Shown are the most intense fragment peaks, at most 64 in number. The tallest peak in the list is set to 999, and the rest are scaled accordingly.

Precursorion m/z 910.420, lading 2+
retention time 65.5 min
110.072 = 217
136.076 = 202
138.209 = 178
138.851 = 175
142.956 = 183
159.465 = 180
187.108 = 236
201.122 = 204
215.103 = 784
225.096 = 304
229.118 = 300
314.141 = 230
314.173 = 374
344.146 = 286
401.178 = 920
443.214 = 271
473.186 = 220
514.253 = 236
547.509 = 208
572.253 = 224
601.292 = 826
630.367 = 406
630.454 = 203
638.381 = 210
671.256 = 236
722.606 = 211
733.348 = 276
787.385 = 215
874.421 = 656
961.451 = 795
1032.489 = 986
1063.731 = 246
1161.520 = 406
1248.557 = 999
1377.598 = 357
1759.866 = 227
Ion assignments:
* 314.141 = y3 +HSA
* 401.178 = y4 +S
* 514.253 = y5 +I
* 601.292 = y6 +S
* 787.385 = y8 +SV
* 874.421 = y9 +S
* 961.451 = y10 +S
* 1032.489 = y11 +A
* 1161.520 = y12 +E
* 1248.557 = y13 +S
* 1377.598 = y14 +E
* 215.103 = b2 +VD
* 314.173 = b3 +V
* 443.214 = b4 +E
* 572.253 = b5 +E
* 187.108 = a2
* 201.122 = int(SI)
* 225.096 = int(SH)
* 229.118 = int(VE)
* 344.146 = int(DVE)
* 473.186 = int(DVEE)
* 110.072 = immonium H
Best hit: VDVEESEASSSVSISHSA
Conf.: 99%
Cleavages seen: 13 of 17; Species: Homo sapiens; Neutral mass: 1818.825 Da

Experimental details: The biological source of the sample is Homo sapiens. The sample: material: formalin-fixed paraffin-embedded tumor tissue; clinical group: diffuse large B-cell lymphoma; mixed: patient tumor and super-SILAC cell line standard; extract: tryptic peptides, strong anion exchange fractionation. Fragmentation used: HCD.